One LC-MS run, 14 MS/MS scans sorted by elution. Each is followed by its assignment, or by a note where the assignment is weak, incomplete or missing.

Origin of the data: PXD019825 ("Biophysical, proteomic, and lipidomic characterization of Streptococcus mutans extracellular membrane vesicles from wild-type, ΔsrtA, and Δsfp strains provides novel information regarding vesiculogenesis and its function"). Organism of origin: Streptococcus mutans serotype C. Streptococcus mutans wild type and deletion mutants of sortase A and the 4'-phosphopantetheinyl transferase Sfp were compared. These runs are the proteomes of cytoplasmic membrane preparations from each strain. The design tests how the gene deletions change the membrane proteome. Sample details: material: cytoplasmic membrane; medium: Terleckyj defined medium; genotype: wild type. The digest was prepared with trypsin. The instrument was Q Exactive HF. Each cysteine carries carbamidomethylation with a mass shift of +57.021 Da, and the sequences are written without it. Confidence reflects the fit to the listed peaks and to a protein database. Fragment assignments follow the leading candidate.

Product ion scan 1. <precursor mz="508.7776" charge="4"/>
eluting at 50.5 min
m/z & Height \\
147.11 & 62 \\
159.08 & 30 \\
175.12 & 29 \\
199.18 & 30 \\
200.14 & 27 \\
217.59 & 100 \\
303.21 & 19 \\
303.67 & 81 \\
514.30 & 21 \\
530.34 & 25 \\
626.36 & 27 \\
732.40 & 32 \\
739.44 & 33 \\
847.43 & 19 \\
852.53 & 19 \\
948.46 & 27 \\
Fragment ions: 175.12 is y1 +R, 530.34 is y4 +NLK, 732.40 is y6 +SN[+0.9840], 847.43 is y7 +D, 948.46 is y8 +T, 739.44 is b6, 852.53 is b7 +L, 200.14 is y3-17^2, 199.18 is a2
Peptide call: IINRLELMTTDSN[+0.9840]NLKR (85%); or IINRLELMTTDSNN[+0.9840]LKR (5%)
The fragments leave the site open.
Molecular formula: C85H150N26O29S; Explained intensity: 41%; Protein's organism: Streptococcus mutans

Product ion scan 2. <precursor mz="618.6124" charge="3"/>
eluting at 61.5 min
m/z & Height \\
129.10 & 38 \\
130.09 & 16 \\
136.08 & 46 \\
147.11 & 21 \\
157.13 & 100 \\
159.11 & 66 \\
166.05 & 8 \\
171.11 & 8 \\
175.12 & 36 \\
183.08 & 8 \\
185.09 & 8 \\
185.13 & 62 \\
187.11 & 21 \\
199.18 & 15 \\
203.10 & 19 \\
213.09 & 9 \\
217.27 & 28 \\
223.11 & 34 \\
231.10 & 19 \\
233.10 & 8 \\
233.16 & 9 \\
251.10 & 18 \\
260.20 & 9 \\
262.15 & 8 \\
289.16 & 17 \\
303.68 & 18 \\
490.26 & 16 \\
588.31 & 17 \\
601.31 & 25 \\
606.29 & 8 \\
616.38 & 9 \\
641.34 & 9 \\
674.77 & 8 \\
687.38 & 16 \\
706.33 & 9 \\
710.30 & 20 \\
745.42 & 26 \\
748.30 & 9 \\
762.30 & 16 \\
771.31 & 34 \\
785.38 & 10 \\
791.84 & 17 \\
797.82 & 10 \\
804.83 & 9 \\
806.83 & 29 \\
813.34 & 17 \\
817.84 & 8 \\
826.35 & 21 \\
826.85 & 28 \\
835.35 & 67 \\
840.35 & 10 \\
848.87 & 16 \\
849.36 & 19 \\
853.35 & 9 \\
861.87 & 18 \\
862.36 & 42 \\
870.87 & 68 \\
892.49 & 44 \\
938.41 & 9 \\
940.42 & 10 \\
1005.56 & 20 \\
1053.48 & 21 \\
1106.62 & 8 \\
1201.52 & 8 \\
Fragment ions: 147.11 is y1 +K, 710.30 is y12^2, 791.84 is y13^2 +Y, 835.35 is y14^2 +S, 870.87 is y15^2 +A, 185.13 is b2 +LA, 129.10 is y1-18, 130.09 is y1-17, 826.35 is y14-18^2, 826.85 is y14-17^2, 861.87 is y15-18^2, 862.36 is y15-17^2, 157.13 is a2, 136.08 is immonium Y
Peptide call: LASYLTSAESQENQFK, carrying a calcium ion in place of two protons (+37.947 Da) at an undetermined site (25%)

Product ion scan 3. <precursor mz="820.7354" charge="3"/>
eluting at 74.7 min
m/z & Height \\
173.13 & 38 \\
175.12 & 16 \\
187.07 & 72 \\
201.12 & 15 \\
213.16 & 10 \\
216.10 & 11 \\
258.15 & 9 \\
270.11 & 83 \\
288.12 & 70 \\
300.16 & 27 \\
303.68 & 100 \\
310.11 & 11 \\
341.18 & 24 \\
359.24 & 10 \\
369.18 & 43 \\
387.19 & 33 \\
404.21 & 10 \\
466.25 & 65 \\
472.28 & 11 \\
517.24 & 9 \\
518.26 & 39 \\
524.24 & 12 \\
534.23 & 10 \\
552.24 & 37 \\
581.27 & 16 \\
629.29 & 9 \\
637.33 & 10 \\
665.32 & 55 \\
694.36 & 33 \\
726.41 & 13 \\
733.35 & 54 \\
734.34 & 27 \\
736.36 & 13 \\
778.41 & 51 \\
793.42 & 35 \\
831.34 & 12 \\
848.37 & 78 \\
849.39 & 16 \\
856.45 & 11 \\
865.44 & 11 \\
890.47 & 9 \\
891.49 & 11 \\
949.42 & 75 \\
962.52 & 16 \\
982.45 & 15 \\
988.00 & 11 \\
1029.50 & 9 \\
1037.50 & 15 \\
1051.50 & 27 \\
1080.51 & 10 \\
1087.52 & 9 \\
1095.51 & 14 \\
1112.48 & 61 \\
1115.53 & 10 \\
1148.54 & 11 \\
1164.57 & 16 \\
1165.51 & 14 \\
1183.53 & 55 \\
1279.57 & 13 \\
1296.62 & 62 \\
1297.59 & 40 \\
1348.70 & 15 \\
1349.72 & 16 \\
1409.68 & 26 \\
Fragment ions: 404.21 is y3 +QEK, 518.26 is y4 +N, 733.35 is y6 +SQ, 848.37 is y7 +N[+0.9840], 949.42 is y8 +T, 1112.48 is y9 +Y, 1183.53 is y10 +A, 1296.62 is y11 +L, 1409.68 is y12 +I, 1037.50 is y18^2, 187.07 is b2 +GE, 288.12 is b3 +T, 387.19 is b4 +V, 1051.50 is b10, 1348.70 is b13 +ILA, 258.15 is y2-18, 629.29 is y5-17, 831.34 is y7-17, 1165.51 is y10-18, 1279.57 is y11-17, 270.11 is b3-18, 369.18 is b4-18, 517.24 is b10-18^2, 1148.54 is b21-18^2, 173.13 is internal TV-28, 201.12 is internal TV, 213.16 is internal VL, 216.10 is internal SQ, 300.16 is internal LEG, 310.11 is internal GDH
Peptide call: GETVLLEGDHILAYTN[+0.9840]SQNQEK (65%); or GETVLLEGDHILAYTNSQ[+0.9840]NQEK (30%)
The fragments leave the site open.
Protein's organism: Streptococcus mutans

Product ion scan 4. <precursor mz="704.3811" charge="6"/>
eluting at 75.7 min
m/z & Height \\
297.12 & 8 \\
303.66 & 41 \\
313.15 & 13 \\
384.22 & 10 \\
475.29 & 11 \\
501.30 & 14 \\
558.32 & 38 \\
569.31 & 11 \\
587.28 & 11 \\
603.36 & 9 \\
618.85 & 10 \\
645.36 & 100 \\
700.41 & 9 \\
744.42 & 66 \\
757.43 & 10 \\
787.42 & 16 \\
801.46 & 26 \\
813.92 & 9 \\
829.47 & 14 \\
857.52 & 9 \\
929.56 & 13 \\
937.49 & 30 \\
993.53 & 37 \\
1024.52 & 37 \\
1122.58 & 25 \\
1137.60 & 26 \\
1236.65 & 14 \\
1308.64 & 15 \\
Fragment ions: 501.30 is y5, 558.32 is y6 +G, 645.36 is y7 +S, 744.42 is y8 +V, 857.52 is y9 +I, 700.41 is b6, 801.46 is b7 +T, 929.56 is b8 +K, 787.42 is b14^2, 313.15 is internal SGPA, 475.29 is internal TFII
Peptide call: RLPIGYTKPDSPTFIIDESGHKLANGQQGEIIVSGPAVSK isolated at M+1 (45%); or RLPIGYTKPDSPTFIIDESGHKLAN[+0.9840]GQQGEIIVSGPAVSK (10%)
Deamidation and a 13C precursor both add about 1 Da.

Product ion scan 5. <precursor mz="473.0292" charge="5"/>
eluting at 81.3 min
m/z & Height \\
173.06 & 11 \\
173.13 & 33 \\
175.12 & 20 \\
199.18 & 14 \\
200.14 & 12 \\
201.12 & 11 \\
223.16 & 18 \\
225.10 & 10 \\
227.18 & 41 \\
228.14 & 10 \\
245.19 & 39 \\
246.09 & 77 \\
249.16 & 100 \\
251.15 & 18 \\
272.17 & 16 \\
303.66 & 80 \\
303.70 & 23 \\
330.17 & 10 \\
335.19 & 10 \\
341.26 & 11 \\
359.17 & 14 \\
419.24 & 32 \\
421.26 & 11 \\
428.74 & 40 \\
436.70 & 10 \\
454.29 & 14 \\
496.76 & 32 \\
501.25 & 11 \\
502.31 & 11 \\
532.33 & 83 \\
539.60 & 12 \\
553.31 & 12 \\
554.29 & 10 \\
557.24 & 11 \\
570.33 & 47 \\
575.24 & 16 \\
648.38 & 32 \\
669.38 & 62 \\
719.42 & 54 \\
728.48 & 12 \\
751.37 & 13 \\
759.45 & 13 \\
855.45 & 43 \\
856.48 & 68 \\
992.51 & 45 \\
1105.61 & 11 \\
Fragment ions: 175.12 is y1 +R, 272.17 is y2 +P, 419.24 is y3 +F, 532.33 is y4 +L, 669.38 is y5 +H, 335.19 is y5^2, 855.45 is y6 +W, 992.51 is y7 +H, 496.76 is y7^2, 1105.61 is y8 +L, 553.31 is y8^2, 751.37 is y12^2, 501.25 is y12^3, 539.60 is y13^3 +N[+0.9840], 246.09 is b2 +MN, 359.17 is b3 +I, 575.24 is b5 +ES, 557.24 is b5-18, 173.06 is internal GN[+0.9840], 173.13 is internal SL-28, 200.14 is internal NI-28, 201.12 is internal SL, 223.16 is internal HL-28, 225.10 is internal SH, 228.14 is internal NI, 251.15 is internal HL, 330.17 is internal IES
Peptide call: MNIESLGN[+0.9840]GDSHLHWHLFPR (90%)
Molecular formula: C105H153N31O30S; Explained intensity: 51%; Protein's organism: Streptococcus mutans

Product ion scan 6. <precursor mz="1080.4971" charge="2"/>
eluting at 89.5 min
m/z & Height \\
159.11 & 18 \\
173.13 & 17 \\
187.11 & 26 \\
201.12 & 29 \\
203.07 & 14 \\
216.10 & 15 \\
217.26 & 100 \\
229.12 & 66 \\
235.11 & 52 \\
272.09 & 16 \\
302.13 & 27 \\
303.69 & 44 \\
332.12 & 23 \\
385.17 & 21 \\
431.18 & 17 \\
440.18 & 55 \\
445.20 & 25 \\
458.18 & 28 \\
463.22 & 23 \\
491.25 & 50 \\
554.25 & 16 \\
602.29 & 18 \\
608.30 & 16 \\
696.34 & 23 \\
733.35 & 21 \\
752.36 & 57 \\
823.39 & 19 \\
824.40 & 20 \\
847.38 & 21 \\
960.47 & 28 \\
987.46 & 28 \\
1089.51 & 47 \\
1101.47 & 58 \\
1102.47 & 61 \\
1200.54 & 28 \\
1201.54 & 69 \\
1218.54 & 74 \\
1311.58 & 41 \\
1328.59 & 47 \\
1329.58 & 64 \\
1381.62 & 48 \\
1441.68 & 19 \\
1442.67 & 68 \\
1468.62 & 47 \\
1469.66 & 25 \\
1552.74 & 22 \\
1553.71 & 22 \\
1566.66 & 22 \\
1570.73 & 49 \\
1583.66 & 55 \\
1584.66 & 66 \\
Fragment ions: 491.25 is y4, 733.35 is y6 +NQ, 847.38 is y7 +N, 960.47 is y8 +L, 1089.51 is y9 +E, 1218.54 is y10 +E, 1381.62 is y11 +Y, 1583.66 is y13 +DS, 229.12 is b2 +ID, 463.22 is b4 +FS, 1200.54 is y10-18, 1201.54 is y10-17, 1566.66 is y13-17, 445.20 is b4-18, 201.12 is a2, 1584.66 is y13 iso1
Peptide call: IDFSLDSYEELNNQTNEK isolated at M+1 (99%)
Molecular formula: C92H139N23O37; Explained intensity: 36%; Protein's organism: Streptococcus mutans

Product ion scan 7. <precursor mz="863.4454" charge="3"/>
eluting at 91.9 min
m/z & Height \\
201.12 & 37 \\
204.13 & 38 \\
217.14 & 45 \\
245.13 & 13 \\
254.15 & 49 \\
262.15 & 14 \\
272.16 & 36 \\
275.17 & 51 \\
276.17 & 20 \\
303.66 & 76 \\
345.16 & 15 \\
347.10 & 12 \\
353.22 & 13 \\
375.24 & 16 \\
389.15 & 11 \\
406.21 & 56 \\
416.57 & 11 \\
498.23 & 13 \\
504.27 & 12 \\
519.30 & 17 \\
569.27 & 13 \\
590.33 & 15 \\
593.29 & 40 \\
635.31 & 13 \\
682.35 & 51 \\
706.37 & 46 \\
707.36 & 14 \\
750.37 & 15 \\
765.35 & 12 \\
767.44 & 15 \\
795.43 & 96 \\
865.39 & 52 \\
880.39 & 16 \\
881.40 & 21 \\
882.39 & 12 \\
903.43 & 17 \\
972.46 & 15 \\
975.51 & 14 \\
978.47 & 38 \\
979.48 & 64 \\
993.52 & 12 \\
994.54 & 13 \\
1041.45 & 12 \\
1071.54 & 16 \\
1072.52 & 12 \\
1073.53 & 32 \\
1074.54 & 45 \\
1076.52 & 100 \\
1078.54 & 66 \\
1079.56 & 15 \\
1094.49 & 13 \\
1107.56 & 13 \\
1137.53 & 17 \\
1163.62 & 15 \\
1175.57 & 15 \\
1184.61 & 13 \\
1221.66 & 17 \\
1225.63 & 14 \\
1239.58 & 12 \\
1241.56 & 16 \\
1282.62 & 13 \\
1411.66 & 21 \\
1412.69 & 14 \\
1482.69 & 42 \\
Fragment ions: 262.15 is y2 +SR, 375.24 is y3 +L, 504.27 is y4 +E, 635.31 is y5 +M, 706.37 is y6 +A, 1137.53 is y10, 498.23 is b4, 569.27 is b5 +A, 682.35 is b6 +I, 795.43 is b7 +L, 993.52 is b9 +PT, 903.43 is y8-64, 975.51 is b9-18, 767.44 is a7
Peptide call: ERPDAILPTLGGQTGLNM[+15.9949]AMELSR isolated at M+2 (85%)
Molecular formula: C108H184N32O37S2; Explained intensity: 21%; Protein's organism: Streptococcus mutans

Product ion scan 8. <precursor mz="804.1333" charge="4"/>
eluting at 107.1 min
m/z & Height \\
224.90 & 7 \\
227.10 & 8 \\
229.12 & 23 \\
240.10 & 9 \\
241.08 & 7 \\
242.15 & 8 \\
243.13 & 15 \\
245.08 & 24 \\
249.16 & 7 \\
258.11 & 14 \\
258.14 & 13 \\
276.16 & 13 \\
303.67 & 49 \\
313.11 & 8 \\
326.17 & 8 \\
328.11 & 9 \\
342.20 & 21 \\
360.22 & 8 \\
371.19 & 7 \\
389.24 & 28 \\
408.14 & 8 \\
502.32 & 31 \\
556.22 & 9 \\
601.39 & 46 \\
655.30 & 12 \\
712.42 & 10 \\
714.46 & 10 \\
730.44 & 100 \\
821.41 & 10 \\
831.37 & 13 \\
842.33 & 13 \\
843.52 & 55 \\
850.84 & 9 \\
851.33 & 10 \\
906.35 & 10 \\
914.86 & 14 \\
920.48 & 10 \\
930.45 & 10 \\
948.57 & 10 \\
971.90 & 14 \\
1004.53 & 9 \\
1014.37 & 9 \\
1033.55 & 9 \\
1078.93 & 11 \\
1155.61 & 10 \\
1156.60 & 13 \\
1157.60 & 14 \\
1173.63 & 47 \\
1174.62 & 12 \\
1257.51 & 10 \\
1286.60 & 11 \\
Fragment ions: none made
Peptide call: no reliable match

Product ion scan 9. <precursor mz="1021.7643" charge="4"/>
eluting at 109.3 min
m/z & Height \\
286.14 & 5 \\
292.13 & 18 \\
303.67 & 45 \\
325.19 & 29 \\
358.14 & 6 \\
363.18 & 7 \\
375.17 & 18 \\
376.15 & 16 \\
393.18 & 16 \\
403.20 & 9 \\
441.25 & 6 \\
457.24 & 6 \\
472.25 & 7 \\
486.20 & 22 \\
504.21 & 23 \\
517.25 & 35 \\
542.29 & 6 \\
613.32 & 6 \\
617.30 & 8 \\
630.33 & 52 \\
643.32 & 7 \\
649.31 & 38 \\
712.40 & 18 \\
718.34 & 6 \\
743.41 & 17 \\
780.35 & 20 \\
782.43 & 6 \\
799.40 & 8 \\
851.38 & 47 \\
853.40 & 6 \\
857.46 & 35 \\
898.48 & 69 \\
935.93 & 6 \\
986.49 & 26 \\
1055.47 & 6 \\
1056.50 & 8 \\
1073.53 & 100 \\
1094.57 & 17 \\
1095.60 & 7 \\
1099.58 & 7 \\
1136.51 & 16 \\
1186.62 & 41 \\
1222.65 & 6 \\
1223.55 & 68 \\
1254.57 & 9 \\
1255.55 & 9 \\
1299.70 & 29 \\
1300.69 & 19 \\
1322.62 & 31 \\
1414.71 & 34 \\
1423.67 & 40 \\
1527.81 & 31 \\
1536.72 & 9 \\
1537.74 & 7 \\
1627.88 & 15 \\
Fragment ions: 403.20 is y3 +NNR, 517.25 is y4 +N, 630.33 is y5 +L, 743.41 is y6 +I, 857.46 is y7 +N, 986.49 is y8 +E, 1073.53 is y9 +S, 1186.62 is y10 +I, 1299.70 is y11 +L, 1414.71 is y12 +D, 1527.81 is y13 +L, 292.13 is b2 +QY, 393.18 is b3 +T, 1056.50 is y9-17, 1537.74 is y27-17^2, 375.17 is b3-18, 376.15 is b3-17, 504.21 is b4-17, 617.30 is b5-17, 718.34 is b6-17, 935.93 is b17-17^2, 441.25 is internal PTNK
Peptide call: QYTQITVTGNEAEHSDLPTNKEVLDLISENILNNNR isolated at M+1 (70%); or QYTQITVTGN[+0.9840]EAEHSDLPTNKEVLDLISENILNNNR (15%)
Deamidation and a 13C precursor both add about 1 Da.
Protein's organism: Streptococcus mutans

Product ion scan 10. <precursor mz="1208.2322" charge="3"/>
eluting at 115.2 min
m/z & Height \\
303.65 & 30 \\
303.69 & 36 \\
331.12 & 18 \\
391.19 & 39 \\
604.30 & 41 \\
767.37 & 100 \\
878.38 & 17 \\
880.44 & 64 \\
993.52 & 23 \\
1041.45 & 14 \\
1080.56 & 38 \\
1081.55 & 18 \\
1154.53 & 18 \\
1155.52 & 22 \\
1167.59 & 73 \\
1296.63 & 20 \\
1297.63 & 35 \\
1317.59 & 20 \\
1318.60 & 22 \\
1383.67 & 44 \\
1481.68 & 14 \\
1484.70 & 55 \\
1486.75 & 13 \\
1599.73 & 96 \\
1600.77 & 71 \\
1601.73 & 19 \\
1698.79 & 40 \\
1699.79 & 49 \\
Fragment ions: 391.19 is y3 +TDR, 604.30 is y5 +NV, 767.37 is y6 +Y, 880.44 is y7 +I, 993.52 is y8 +L, 1080.56 is y9 +S, 1167.59 is y10 +S, 1296.63 is y11 +E, 1383.67 is y12 +S, 1484.70 is y13 +T, 1599.73 is y14 +D, 1698.79 is y15 +V, 878.38 is b7, 1041.45 is b8 +Y, 1154.53 is b9 +L, 1317.59 is b10 +Y, 331.12 is internal SEN, 1297.63 is y11 iso1, 1318.60 is b10 iso1, 1699.79 is y15 iso1
Peptide call: FTQEKDEYLYYSENLVDTSESSLIYNVTDR isolated at M+1 (95%)
Molecular formula: C160H237N37O59; Explained intensity: 79%; Protein's organism: Streptococcus mutans

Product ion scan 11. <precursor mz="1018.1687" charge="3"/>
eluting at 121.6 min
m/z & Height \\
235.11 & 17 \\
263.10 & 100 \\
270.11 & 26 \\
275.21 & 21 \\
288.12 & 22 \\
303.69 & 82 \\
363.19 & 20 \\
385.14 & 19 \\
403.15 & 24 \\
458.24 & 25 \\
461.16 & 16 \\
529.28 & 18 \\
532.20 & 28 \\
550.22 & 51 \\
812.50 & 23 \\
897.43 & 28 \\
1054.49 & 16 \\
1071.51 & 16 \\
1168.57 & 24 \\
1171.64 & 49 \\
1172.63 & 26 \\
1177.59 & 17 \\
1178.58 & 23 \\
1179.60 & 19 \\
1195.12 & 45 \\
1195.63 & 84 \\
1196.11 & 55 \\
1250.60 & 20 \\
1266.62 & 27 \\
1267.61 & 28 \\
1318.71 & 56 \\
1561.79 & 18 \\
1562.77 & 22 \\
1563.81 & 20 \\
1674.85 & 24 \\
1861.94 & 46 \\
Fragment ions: 275.21 is y2 +KK, 812.50 is y6, 1171.64 is y9 +PFD, 1318.71 is y10 +F, 1561.79 is y12 +QD, 1195.12 is y20^2, 263.10 is b2 +FD, 550.22 is b5 +ASE, 529.28 is y8-17^2, 532.20 is b5-18, 235.11 is a2, 270.11 is internal ASE-18, 288.12 is internal ASE, 458.24 is internal PVFN, 1195.63 is y20^2 iso1
Peptide call: FDASEIPVFNAGEIQDFPFDKYFVKK isolated at M+1 (65%); or FDASEIPVFNAGEIQ[+0.9840]DFPFDKYFVKK (15%); or FDASEIPVFN[+0.9840]AGEIQDFPFDKYFVKK (5%)
Protein's organism: Streptococcus mutans

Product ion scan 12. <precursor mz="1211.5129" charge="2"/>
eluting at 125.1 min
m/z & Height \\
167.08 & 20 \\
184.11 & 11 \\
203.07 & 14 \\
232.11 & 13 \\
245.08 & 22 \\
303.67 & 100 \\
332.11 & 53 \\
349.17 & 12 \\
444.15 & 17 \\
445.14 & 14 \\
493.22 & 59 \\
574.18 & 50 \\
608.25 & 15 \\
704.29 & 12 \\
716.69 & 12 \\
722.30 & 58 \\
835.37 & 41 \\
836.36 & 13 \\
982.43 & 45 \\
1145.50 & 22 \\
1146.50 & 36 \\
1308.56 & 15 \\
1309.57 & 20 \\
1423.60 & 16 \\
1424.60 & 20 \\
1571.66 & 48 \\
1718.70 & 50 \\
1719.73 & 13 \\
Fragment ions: 349.17 is y3 +SDK, 493.22 is y5 +GS, 608.25 is y6 +D, 722.30 is y7 +N, 835.37 is y8 +I, 982.43 is y9 +F, 1145.50 is y10 +Y, 1308.56 is y11 +Y, 1423.60 is y12 +D, 704.29 is b6, 444.15 is b4-18, 445.14 is b4-17, 574.18 is b5-17, 232.11 is a2, 203.07 is internal SD, 245.08 is internal DE, 332.11 is internal SDE, 1146.50 is y10 iso1, 1309.57 is y11 iso1, 1424.60 is y12 iso1
Peptide call: QMSDELFFDYYFINDGSSDK isolated at M+1 (99%)
Molecular formula: C109H149N23O38S; Explained intensity: 67%

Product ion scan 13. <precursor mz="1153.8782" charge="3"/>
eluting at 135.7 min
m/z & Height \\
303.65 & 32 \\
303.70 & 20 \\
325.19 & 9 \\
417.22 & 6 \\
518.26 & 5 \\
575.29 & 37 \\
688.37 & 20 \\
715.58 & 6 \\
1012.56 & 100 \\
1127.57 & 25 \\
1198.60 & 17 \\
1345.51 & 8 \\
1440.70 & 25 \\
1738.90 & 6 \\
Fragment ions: 417.22 is y3 +NQR, 518.26 is y4 +T, 575.29 is y5 +G, 688.37 is y6 +L, 1012.56 is y9 +PNI, 1127.57 is y10 +D, 1198.60 is y11 +A, 1440.70 is y13 +NQ, 1738.90 is y16 +NAI, 1345.51 is b12, 325.19 is internal PNI
Peptide call: MSGYNNNAQYMAYLVNAINQADPNILGTNQR isolated at M+1 (75%); or MSGYNNNAQYMAYLVN[+0.9840]AINQADPNILGTNQR (5%)
Deamidation and a 13C precursor both add about 1 Da.
Protein's organism: Streptococcus mutans

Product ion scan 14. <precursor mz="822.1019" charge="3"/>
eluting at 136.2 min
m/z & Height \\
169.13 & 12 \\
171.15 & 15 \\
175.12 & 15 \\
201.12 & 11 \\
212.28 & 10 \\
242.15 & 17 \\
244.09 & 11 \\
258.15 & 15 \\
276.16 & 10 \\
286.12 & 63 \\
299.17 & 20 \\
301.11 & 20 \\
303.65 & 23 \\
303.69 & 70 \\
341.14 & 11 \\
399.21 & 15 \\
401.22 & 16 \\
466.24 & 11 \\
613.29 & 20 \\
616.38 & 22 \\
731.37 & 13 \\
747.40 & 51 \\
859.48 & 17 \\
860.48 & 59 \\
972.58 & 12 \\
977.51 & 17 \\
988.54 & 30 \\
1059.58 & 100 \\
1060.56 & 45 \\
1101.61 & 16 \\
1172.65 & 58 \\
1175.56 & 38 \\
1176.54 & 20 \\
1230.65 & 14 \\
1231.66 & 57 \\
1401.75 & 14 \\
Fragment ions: 276.16 is y2 +EK, 747.40 is y6, 860.48 is y7 +L, 988.54 is y8 +Q, 1059.58 is y9 +A, 1172.65 is y10 +L, 286.12 is b3 +PGM, 399.21 is b4 +L, 731.37 is b7 +QFG, 977.51 is b9 +FV, 258.15 is y2-18, 1175.56 is b11-18, 1176.54 is b11-17, 201.12 is internal TV, 242.15 is internal LQ
Peptide call: PGMLQFGFVDTVLAQLSLRDEK (90%)
Molecular formula: C111H178N28O33S; Explained intensity: 53%; Protein's organism: Streptococcus mutans; Termini: one end was not made by the enzyme